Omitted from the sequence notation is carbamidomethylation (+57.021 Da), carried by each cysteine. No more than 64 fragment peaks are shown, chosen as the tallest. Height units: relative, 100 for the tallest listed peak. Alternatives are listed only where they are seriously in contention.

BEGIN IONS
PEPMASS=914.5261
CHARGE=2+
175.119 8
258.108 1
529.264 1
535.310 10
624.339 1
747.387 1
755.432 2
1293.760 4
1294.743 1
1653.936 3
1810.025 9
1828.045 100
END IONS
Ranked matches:
* AVEQTLIVVKPDGFRR (90%)
Formula: C82H138N24O23
Monoisotopic mass: 1827.0367 Da
Precursor error: +0.5 ppm
Bond coverage: 5 of 15
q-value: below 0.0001
Organism: Nitrososphaera viennensis
Neutral mass: 1827.038 Da
Fragment ions: y(1) = 175.119, b(5) = 529.264, y(4) = 535.310, b(6)-H2O = 624.339, y(6) = 747.387, b(7) = 755.432, b(12) = 1293.760, b(15) = 1653.936, precursor = 1828.045

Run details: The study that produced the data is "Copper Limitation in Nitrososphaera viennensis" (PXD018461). The sample was taken from Nitrososphaera viennensis EN76. Recorded for this sample: strain: EN76; material: cells; treatment: copper limitation (TETA chelator); time: 13 days; extract: TRIzol protein extract. Peptides were produced with trypsin as the protease. Run on Q Exactive Plus. Fragments with a clear isotope pattern were recalculated as singly charged ions.